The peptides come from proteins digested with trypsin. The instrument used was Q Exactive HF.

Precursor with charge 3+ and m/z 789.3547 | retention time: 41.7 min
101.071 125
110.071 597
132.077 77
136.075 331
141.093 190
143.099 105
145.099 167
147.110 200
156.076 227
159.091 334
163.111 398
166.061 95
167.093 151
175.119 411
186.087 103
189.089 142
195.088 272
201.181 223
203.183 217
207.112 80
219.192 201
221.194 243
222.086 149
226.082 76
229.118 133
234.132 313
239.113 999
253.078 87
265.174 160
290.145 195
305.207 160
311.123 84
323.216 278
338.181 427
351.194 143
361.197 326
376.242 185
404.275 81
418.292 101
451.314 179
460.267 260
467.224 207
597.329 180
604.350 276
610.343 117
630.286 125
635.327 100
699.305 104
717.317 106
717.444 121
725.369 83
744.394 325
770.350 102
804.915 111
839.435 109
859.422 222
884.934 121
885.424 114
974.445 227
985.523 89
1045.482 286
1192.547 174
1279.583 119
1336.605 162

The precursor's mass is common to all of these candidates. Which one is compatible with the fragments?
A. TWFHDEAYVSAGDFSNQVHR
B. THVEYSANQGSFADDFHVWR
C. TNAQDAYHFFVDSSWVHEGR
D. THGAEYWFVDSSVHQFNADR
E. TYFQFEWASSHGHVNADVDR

B, which is THVEYSANQGSFADDFHVWR. The counts of b and y ions that match are 1 for A, 16 for B, 1 for C, 3 for D and 2 for E.

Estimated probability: 0.99
Assigned peaks:
101.071 immonium Q
110.071 immonium H
136.075 immonium Y
159.091 immonium W
175.119 y1
186.087 int(AN)
229.118 int(VE)
239.113 b2
338.181 b3
361.197 y2
460.267 y3
467.224 b4
597.329 y4
630.286 b5
699.305 b6-H2O
717.317 b6
744.394 y5
770.350 b7-H2O
859.422 y6
974.445 y7
1045.482 y8
1192.547 y9
1279.583 y10
1336.605 y11